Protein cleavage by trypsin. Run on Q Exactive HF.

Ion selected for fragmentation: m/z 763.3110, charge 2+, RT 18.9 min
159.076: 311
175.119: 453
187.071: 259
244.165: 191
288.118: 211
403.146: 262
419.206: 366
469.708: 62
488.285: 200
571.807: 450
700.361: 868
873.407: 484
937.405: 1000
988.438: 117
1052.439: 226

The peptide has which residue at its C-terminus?
R = arginine.

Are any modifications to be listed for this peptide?
Yes - oxidation on M12.

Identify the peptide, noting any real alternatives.
DATGEDPYEEPM(ox)R (prob. 0.99)

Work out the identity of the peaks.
{"y1 +R": 175.119, "y3 +PM(ox)": 419.206, "y7": 937.405, "y8 +D": 1052.439, "b2 +DA": 187.071, "b3 +T": 288.118, "y7-CH4SO": 873.407, "y8-CH4SO": 988.438, "a2": 159.076, "internal-TGED": 403.146}

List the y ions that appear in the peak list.
y1, y3, y7 and y8.

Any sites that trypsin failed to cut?
None present.